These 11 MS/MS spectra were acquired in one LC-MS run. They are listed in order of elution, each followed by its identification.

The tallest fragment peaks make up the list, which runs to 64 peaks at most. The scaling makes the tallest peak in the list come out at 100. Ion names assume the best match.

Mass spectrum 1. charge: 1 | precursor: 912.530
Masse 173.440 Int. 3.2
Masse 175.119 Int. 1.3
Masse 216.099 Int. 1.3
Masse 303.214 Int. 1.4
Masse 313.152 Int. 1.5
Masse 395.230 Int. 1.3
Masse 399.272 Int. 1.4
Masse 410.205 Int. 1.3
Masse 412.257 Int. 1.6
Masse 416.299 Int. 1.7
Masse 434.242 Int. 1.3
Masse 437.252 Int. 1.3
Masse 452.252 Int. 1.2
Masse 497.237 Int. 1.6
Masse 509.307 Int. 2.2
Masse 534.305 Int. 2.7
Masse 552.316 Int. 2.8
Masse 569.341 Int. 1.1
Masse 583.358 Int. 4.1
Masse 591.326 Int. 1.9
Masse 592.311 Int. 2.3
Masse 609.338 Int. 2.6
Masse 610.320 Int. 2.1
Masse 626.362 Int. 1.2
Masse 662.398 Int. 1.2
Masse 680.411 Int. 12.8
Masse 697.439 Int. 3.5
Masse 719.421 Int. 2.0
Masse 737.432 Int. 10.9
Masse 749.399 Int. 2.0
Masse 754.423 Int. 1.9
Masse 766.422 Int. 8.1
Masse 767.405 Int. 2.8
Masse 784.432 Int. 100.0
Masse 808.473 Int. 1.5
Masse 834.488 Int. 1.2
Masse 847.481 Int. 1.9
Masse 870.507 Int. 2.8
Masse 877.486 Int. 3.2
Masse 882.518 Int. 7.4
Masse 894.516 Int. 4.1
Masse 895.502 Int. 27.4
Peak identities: {"303.214": "y2 +RK", "416.299": "y3 +L", "697.439": "y6 +PPS", "216.099": "b3 +SAG", "313.152": "b4 +P", "410.205": "b5 +P", "497.237": "b6 +S", "610.320": "b7 +L", "766.422": "b8 +R", "583.358": "y5-NH3", "680.411": "y6-NH3", "737.432": "y7-NH3", "808.473": "y8-NH3", "592.311": "b7-H2O", "749.399": "b8-NH3", "894.516": "parent-H2O", "895.502": "parent-NH3", "395.230": "int. PPSL"}
First choice: SAGPPSLRK [secure, 99%]

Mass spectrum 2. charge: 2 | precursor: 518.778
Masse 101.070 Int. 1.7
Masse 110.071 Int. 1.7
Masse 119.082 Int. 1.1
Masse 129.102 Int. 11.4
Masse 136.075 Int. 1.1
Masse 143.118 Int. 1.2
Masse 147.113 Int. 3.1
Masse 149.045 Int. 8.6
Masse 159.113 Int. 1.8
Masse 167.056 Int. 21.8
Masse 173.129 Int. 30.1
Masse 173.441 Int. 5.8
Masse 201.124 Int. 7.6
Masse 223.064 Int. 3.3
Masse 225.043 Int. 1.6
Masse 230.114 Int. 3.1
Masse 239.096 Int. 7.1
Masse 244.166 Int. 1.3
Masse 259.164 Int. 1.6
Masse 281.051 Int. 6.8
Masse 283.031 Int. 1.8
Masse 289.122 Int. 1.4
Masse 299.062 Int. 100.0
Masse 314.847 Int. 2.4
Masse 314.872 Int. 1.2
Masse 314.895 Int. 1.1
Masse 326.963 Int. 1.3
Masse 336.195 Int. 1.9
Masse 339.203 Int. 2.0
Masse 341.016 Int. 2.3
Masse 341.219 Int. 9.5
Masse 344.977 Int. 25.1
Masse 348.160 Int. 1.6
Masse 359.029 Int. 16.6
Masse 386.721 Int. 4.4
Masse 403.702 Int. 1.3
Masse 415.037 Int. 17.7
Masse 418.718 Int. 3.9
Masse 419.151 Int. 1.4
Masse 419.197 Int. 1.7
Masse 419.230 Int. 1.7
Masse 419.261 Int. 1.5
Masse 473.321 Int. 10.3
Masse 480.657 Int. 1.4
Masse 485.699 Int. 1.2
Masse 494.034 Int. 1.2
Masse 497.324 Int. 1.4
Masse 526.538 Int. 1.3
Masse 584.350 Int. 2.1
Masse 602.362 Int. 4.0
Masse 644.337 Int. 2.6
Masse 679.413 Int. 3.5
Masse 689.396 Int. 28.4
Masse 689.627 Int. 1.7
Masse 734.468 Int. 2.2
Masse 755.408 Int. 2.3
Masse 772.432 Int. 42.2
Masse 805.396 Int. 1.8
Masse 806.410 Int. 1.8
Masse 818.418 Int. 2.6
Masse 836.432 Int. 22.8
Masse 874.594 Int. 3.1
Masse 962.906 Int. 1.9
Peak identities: {"147.113": "y1 +K", "473.321": "y4 +IRG", "602.362": "y5 +E", "689.396": "y6 +S", "836.432": "y7 +M[Oxidation]", "418.718": "y7²⁺", "201.124": "b2 +SI", "348.160": "b3 +M[Oxidation]", "129.102": "y1-H2O", "584.350": "y5-H2O", "336.195": "y6-H2O²⁺", "772.432": "y7-CH4SO", "818.418": "y7-H2O", "386.721": "y7-CH4SO²⁺", "173.129": "a2"}
First choice: SIM[Oxidation]SEIRGK [secure, 99%]

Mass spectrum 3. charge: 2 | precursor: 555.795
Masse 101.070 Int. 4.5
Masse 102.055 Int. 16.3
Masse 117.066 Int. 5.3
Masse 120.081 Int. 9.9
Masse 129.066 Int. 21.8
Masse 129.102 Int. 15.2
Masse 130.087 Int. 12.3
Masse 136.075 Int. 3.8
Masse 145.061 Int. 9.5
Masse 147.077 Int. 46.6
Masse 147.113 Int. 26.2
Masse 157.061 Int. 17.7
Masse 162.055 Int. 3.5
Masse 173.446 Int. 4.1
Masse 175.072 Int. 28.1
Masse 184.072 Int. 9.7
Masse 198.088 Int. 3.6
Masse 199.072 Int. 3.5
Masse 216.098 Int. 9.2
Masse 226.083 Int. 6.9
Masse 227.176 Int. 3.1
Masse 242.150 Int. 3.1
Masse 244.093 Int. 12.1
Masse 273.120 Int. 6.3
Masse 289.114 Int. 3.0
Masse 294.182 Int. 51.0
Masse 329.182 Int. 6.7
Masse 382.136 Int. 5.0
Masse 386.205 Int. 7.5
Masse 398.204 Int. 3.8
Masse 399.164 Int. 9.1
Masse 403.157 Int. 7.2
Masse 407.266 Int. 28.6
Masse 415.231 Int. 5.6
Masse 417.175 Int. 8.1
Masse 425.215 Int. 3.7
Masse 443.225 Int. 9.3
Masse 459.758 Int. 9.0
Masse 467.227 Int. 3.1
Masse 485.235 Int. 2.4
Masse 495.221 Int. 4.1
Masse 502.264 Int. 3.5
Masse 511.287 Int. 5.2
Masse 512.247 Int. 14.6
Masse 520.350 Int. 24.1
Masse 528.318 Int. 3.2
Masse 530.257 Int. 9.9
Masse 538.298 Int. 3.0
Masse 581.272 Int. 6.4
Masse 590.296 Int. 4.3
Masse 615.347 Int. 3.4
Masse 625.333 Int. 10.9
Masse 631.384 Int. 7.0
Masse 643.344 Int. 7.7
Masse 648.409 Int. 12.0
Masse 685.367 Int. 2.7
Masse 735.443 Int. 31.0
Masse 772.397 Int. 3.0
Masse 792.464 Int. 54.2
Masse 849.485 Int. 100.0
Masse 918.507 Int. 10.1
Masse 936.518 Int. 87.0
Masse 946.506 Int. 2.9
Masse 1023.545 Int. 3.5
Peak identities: {"147.113": "y1 +K", "294.182": "y2 +F", "407.266": "y3 +L", "520.350": "y4 +L", "648.409": "y5 +Q", "735.443": "y6 +S", "792.464": "y7 +G", "849.485": "y8 +G", "936.518": "y9 +S", "1023.545": "y10 +S", "175.072": "b2 +SS", "129.102": "y1-H2O", "130.087": "y1-NH3", "631.384": "y5-NH3", "918.507": "y9-H2O", "459.758": "y9-H2O²⁺", "157.061": "b2-H2O", "244.093": "b3-H2O", "147.077": "a2", "117.066": "int. SG-CO", "145.061": "int. SG", "198.088": "int. SQ-H2O", "216.098": "int. SQ", "227.176": "int. LL", "242.150": "int. QL", "273.120": "int. GSQ", "289.114": "int. SSGG", "329.182": "int. SQL", "386.205": "int. GSQL", "101.070": "immonium Q", "120.081": "immonium F"}
First choice: SSSGGSQLLFK [secure, 99%]

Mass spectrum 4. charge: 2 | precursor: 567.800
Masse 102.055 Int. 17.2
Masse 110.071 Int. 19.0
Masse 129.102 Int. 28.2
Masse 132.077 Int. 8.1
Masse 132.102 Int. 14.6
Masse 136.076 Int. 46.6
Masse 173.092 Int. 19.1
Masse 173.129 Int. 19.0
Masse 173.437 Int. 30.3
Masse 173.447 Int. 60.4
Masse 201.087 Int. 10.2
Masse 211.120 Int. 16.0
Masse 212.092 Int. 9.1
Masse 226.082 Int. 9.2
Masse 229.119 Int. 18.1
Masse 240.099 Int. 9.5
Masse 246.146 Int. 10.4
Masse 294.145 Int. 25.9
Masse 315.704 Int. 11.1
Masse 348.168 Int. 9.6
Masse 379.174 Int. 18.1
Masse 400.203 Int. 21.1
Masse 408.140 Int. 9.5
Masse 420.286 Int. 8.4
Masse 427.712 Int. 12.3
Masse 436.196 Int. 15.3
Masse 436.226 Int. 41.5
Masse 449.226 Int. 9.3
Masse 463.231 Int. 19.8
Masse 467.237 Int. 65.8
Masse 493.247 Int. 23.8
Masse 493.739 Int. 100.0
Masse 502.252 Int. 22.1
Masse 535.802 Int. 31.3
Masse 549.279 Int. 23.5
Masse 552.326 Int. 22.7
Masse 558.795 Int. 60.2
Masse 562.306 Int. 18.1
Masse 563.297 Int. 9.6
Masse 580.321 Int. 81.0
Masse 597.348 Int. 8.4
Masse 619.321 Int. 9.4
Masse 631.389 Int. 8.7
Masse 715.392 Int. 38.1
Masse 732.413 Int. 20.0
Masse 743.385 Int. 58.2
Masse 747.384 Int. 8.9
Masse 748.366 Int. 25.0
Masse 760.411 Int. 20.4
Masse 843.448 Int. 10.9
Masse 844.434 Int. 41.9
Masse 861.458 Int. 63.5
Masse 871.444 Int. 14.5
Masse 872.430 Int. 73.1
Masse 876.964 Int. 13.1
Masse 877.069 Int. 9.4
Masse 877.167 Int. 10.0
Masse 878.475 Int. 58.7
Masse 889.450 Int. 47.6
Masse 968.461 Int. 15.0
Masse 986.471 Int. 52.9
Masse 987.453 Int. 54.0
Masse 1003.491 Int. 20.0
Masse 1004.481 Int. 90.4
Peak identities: {"132.102": "y1 +L", "246.146": "y2 +N", "878.475": "y7", "597.348": "b5", "760.411": "b6 +Y", "889.450": "b7 +E", "1003.491": "b8 +N", "502.252": "b8²⁺", "229.119": "y2-NH3", "240.099": "b2-NH3", "467.237": "b4-NH3", "580.321": "b5-NH3", "743.385": "b6-NH3", "871.444": "b7-H2O", "872.430": "b7-NH3", "436.226": "b7-H2O²⁺", "986.471": "b8-NH3", "493.247": "b8-H2O²⁺", "493.739": "b8-NH3²⁺", "732.413": "a6", "861.458": "a7", "558.795": "parent-H2O²⁺", "102.055": "immonium E", "136.076": "immonium Y"}
First choice: QQARLYENL [secure, 99%]

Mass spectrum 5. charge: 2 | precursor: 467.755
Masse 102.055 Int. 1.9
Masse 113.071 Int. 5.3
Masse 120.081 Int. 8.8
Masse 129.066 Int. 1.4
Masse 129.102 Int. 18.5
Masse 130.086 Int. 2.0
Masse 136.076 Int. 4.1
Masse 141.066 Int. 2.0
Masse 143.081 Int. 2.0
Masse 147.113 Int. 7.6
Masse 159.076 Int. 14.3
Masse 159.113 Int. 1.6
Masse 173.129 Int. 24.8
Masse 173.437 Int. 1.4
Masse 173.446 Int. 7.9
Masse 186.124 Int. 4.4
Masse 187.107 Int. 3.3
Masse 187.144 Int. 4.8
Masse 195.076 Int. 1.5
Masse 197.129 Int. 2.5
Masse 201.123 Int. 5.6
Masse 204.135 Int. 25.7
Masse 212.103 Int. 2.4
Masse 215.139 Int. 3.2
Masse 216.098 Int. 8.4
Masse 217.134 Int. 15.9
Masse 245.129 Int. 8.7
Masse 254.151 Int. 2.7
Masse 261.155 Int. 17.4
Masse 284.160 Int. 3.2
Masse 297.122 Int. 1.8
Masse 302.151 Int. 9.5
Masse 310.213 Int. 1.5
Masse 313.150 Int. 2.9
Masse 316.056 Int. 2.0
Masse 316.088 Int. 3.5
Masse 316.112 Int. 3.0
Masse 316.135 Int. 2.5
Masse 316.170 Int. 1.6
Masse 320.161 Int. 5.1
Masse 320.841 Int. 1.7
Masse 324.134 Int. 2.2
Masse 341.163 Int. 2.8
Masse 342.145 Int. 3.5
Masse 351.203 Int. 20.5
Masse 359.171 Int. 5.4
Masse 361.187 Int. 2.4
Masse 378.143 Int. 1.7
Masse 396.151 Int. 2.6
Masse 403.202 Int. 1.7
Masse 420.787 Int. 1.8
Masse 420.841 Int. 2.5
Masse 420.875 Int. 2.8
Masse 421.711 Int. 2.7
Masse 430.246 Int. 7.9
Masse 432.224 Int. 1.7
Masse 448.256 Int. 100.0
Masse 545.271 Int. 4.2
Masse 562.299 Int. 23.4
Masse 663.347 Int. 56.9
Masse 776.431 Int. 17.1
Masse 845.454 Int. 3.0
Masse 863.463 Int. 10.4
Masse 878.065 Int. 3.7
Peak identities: {"147.113": "y1 +K", "204.135": "y2 +G", "351.203": "y3 +F", "448.256": "y4 +P", "562.299": "y5 +N", "663.347": "y6 +T", "776.431": "y7 +L", "863.463": "y8 +S", "159.076": "b2 +AS", "129.102": "y1-H2O", "130.086": "y1-NH3", "186.124": "y2-H2O", "187.107": "y2-NH3", "430.246": "y4-H2O", "545.271": "y5-NH3", "845.454": "y8-H2O", "141.066": "b2-H2O", "254.151": "b3-H2O", "173.129": "int. SL-CO", "187.144": "int. LT-CO", "197.129": "int. LT-H2O", "201.123": "int. SL", "212.103": "int. NP", "215.139": "int. LT", "216.098": "int. TN", "217.134": "int. PF-CO", "245.129": "int. PF", "302.151": "int. PFG", "313.150": "int. TNP", "359.171": "int. NPF", "120.081": "immonium F"}
First choice: ASLTNPFGK [secure, 99%]

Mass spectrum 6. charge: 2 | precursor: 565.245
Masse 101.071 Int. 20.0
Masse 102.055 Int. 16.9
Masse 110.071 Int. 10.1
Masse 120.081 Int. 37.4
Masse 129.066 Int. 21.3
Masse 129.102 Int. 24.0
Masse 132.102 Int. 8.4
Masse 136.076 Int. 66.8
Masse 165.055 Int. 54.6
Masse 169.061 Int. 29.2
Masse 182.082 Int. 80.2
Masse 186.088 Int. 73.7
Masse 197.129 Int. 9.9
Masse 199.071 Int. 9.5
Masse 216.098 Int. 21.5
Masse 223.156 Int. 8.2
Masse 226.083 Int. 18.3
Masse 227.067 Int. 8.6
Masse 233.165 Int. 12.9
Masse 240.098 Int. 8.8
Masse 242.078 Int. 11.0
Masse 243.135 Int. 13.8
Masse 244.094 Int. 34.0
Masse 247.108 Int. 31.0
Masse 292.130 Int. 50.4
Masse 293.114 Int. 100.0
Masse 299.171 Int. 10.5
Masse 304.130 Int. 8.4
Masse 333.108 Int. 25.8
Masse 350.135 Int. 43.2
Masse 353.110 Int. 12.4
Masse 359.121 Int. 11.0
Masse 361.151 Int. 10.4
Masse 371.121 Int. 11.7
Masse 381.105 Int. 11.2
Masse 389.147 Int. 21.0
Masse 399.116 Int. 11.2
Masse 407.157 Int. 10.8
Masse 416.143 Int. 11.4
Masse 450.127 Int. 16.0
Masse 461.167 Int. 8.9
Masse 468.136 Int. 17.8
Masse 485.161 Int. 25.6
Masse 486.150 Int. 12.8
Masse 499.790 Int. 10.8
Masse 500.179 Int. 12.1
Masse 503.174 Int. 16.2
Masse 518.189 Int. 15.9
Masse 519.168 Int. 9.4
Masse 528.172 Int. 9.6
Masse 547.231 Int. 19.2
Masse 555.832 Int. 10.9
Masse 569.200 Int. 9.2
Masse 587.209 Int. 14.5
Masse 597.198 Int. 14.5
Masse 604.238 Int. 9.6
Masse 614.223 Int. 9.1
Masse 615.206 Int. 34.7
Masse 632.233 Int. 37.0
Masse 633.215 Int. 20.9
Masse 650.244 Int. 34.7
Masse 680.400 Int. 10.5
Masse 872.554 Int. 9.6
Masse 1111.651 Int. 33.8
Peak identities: {"182.082": "y1 +Y", "244.094": "b2 +NE", "359.121": "b3 +D", "416.143": "b4 +G", "503.174": "b5 +S", "650.244": "b6 +F", "292.130": "y2-H2O", "293.114": "y2-NH3", "350.135": "y3-NH3", "226.083": "b2-H2O", "227.067": "b2-NH3", "399.116": "b4-NH3", "485.161": "b5-H2O", "486.150": "b5-NH3", "632.233": "b6-H2O", "633.215": "b6-NH3", "216.098": "a2", "186.088": "int. GQ", "299.171": "int. IGQ", "407.157": "int. DGSF", "101.071": "immonium Q", "102.055": "immonium E", "120.081": "immonium F", "136.076": "immonium Y"}
First choice: NEDGSFIGQY [secure, 99%]

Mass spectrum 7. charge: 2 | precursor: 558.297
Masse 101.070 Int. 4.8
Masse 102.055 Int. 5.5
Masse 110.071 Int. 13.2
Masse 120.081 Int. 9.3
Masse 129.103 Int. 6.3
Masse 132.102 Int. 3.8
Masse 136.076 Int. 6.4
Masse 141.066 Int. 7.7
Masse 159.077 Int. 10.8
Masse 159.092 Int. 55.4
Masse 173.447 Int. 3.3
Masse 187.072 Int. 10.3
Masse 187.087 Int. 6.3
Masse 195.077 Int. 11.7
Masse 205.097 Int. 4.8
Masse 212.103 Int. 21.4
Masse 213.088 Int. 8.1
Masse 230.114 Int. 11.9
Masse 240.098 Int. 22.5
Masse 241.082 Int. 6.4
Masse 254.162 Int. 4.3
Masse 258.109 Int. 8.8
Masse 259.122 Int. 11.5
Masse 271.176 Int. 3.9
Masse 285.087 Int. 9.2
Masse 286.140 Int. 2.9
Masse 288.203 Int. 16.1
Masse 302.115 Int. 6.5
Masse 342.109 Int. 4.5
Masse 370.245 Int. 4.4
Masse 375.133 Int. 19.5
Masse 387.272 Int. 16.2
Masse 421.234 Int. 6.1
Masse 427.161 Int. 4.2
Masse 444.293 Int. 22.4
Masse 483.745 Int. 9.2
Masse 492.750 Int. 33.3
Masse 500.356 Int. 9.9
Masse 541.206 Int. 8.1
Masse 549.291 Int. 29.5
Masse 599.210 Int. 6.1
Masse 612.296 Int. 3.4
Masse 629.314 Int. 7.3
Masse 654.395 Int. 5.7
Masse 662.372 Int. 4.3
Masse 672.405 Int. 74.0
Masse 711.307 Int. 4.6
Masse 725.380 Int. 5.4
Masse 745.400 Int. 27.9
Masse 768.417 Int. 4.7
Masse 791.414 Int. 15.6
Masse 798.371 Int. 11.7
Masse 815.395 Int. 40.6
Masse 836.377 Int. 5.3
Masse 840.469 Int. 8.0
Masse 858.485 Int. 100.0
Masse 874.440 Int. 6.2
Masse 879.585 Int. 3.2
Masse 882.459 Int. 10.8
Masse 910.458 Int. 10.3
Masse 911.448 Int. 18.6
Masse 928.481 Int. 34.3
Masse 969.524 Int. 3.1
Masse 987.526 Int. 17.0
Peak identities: {"132.102": "y1 +I", "288.203": "y2 +R", "387.272": "y3 +V", "500.356": "y4 +L", "672.405": "y6 +DG", "858.485": "y7 +W", "987.526": "y8 +E", "258.109": "b2 +QE", "492.750": "b8²⁺", "271.176": "y2-NH3", "370.245": "y3-NH3", "654.395": "y6-H2O", "840.469": "y7-H2O", "421.234": "y7-NH3²⁺", "969.524": "y8-H2O", "240.098": "b2-H2O", "241.082": "b2-NH3", "427.161": "b3-NH3", "541.206": "b4-H2O", "599.210": "b5-NH3", "711.307": "b6-H2O", "483.745": "b8-H2O²⁺", "101.070": "a1", "230.114": "a2", "549.291": "parent-H2O²⁺", "286.140": "int. DGL", "302.115": "int. WD", "102.055": "immonium E", "159.092": "immonium W"}
First choice: QEWDGLVRI [secure, 99%]

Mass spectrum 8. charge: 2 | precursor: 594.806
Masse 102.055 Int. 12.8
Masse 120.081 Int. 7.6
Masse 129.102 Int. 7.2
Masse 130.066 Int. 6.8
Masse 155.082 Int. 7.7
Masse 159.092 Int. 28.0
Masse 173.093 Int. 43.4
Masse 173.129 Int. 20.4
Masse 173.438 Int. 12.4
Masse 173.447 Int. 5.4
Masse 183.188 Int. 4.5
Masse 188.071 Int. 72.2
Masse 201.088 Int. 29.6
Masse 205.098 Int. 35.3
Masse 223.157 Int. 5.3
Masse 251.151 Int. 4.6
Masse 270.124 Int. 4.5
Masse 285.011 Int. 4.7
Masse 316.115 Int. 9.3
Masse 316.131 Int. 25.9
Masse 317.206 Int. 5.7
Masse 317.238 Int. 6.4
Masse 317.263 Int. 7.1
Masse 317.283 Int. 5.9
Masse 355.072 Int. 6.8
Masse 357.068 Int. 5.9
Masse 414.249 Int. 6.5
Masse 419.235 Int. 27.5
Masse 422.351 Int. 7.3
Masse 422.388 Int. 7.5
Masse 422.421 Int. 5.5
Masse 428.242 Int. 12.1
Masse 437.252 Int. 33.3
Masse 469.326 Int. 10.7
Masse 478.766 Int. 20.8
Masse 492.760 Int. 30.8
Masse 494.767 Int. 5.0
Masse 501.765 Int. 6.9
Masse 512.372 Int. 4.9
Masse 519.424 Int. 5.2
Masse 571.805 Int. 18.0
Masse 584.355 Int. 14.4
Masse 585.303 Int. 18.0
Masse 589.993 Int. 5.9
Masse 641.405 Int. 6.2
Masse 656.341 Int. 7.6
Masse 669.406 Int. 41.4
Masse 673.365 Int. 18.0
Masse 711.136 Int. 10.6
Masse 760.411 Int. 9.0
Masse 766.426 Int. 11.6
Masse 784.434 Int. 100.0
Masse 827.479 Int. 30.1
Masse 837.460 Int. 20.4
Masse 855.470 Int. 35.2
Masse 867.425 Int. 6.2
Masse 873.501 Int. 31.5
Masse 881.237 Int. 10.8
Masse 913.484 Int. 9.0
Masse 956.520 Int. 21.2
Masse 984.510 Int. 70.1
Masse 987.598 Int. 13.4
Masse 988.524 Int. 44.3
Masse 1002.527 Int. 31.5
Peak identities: {"205.098": "y1 +W", "760.411": "y6", "873.501": "y7 +L", "437.252": "y7²⁺", "988.524": "y8 +D", "494.767": "y8²⁺", "201.088": "b2 +AE", "316.115": "b3 +D", "585.303": "b5 +LR", "656.341": "b6 +A", "784.434": "b7 +K", "855.470": "b8 +A", "428.242": "b8²⁺", "984.510": "b9 +E", "492.760": "b9²⁺", "316.131": "y2-H2O", "766.426": "b7-H2O", "837.460": "b8-H2O", "419.235": "b8-H2O²⁺", "173.093": "a2", "827.479": "a8", "956.520": "a9", "469.326": "int. LRAK", "102.055": "immonium E", "159.092": "immonium W"}
First choice: AEDLRAKAEW [secure, 99%]

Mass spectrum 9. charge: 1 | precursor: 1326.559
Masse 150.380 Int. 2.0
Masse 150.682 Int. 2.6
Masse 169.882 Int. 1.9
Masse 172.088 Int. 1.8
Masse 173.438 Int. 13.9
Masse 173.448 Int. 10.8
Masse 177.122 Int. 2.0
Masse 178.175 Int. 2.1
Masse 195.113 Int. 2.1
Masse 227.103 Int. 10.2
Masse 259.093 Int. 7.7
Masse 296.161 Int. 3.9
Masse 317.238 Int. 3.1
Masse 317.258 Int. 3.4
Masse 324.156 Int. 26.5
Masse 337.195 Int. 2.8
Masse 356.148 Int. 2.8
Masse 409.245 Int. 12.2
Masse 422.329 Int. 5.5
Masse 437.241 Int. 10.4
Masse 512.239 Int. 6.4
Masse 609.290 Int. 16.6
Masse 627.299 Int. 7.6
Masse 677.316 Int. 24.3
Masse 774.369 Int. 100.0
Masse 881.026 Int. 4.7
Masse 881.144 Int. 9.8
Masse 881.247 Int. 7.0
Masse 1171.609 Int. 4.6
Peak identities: {"677.316": "y6", "774.369": "y7 +P", "259.093": "b2 +EE", "195.113": "int. PP", "227.103": "int. PE", "324.156": "int. PPE", "437.241": "int. PPEI", "512.239": "int. PEIGD", "609.290": "int. PPEIGD"}
First choice: EEMYPPEIGDF [probable, 90%]

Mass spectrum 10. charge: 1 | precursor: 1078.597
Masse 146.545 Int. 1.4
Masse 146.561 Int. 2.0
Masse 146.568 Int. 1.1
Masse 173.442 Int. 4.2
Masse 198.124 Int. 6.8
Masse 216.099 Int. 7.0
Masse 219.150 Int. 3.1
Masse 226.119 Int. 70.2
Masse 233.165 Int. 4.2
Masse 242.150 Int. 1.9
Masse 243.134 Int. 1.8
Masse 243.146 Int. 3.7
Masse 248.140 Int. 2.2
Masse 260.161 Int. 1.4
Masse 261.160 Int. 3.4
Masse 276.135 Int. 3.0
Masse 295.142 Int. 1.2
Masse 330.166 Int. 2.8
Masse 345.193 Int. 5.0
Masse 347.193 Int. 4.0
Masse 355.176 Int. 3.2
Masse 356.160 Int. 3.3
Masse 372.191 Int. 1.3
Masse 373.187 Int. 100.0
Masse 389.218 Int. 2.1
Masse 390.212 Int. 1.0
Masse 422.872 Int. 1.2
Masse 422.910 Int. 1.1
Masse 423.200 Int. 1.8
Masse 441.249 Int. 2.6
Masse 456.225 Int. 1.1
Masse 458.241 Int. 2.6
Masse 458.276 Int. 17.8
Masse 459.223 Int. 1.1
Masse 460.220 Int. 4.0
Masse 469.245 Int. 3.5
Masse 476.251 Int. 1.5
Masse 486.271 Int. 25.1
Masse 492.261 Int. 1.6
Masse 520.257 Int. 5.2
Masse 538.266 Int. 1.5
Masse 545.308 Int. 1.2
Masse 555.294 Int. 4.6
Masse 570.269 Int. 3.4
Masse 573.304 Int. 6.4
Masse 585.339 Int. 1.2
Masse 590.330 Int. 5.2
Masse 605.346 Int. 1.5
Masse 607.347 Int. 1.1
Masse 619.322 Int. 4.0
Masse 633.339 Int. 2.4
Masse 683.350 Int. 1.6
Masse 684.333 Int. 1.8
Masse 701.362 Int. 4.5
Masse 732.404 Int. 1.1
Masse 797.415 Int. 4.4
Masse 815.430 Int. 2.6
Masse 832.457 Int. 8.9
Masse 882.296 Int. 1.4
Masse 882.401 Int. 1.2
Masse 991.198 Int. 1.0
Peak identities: {"260.161": "y2 +QL", "347.193": "y3 +S", "607.347": "y5 +FI", "832.457": "y7 +PQ", "619.322": "b5", "732.404": "b6 +I", "242.150": "y2-H2O", "815.430": "y7-NH3", "219.150": "a2"}
First choice: FVPQFISQL [probable, 90%]

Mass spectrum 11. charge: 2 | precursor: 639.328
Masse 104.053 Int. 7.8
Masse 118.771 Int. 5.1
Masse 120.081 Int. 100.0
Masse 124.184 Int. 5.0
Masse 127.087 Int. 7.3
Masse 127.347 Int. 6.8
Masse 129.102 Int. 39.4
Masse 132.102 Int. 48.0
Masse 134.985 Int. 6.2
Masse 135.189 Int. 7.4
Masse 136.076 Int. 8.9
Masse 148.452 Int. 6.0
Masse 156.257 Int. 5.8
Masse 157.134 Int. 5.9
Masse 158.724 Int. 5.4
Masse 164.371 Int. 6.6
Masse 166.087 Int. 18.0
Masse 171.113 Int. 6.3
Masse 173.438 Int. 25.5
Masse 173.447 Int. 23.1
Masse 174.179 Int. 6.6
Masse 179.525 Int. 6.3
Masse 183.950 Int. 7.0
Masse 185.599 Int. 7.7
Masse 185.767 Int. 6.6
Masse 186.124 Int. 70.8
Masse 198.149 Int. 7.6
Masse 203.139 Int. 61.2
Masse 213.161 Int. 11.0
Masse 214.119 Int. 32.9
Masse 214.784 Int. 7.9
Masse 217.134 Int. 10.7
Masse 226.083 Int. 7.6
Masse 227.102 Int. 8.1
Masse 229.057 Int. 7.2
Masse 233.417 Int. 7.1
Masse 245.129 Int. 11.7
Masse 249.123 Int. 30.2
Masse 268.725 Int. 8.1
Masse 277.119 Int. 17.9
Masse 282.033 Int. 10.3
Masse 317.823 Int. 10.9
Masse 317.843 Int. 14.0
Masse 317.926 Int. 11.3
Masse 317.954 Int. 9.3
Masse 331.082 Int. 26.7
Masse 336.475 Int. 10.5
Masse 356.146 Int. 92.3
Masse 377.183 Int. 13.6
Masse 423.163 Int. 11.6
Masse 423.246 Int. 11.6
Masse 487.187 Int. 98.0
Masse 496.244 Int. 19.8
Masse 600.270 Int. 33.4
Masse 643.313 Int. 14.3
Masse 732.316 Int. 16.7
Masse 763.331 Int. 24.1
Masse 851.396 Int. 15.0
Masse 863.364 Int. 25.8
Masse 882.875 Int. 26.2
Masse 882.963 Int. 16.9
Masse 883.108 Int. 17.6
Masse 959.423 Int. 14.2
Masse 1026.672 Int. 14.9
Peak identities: {"132.102": "y1 +L", "203.139": "y2 +A", "214.119": "b2 +NV", "377.183": "b3 +Y", "732.316": "b6 +PEE", "863.364": "b7 +M", "959.423": "b8-NH3", "186.124": "a2", "356.146": "int. PEE", "487.187": "int. PEEM", "600.270": "int. PEEMI", "104.053": "immonium M", "136.076": "immonium Y"}
First choice: NVYPEEMIVAL [secure, 99%]

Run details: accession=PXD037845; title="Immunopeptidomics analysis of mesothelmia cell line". Sampled organism(s): Homo sapiens. Digestion enzyme: none used. Measurements were performed with Orbitrap Fusion as the instrument.